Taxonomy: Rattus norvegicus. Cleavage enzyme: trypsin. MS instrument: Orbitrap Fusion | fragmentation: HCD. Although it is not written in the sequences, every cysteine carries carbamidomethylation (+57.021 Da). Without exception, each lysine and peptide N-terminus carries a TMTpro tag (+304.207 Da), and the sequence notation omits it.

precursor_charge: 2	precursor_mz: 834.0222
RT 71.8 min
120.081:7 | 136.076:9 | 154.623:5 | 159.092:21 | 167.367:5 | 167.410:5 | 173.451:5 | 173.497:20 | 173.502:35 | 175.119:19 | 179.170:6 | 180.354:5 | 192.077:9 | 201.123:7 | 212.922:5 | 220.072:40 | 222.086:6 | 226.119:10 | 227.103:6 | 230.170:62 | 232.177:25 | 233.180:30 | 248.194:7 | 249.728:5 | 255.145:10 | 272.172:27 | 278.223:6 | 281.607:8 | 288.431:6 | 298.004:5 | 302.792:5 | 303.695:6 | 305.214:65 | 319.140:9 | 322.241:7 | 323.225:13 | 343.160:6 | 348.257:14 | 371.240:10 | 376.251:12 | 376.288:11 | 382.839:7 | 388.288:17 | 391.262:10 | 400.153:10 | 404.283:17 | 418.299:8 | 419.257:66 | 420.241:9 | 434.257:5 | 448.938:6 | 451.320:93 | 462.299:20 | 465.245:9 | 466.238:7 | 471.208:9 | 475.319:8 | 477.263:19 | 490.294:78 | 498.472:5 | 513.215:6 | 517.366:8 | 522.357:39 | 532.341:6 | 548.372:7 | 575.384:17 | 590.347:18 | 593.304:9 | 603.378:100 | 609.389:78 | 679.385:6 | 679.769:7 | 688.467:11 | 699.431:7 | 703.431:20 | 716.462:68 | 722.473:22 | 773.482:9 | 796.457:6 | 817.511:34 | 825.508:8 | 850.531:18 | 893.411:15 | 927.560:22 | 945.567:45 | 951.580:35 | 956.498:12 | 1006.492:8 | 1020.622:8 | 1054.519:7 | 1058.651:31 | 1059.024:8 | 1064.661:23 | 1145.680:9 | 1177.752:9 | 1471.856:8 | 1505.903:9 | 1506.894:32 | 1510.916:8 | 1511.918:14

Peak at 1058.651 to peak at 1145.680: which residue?
The gap equals 87.029 and corresponds to serine (S), which has a residue mass of 87.032.

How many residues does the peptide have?
Its length is 10 residues.

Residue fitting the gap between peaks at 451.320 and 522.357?
For a gap of 71.037, the match is alanine (A), with residue mass 71.037.

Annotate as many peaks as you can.
- y1, 451.32
- y2, 522.36
- y3, 609.39
- y4, 722.47
- y5, 850.53
- y6, 951.58
- y7, 1064.66
- y8, 1177.75
- b1, 419.26
- b2, 490.29
- b3, 603.38
- b4, 716.46
- b5, 817.51
- b6, 945.57
- b7, 1058.65
- b8, 1145.68
- b4-NH3, 699.43
- b6-H2O, 927.56
- a1, 391.26
- a2, 462.30
- a3, 575.38
- a4, 688.47
- parent-NH3++, 825.51
- internal IS, 201.12
- whole tag, 305.21

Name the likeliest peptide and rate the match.
NALLTQISAK 0.99

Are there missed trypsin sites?
None were missed.

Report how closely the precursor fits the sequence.
That is an error of +1.4 ppm, since the calculated m/z is 834.0210.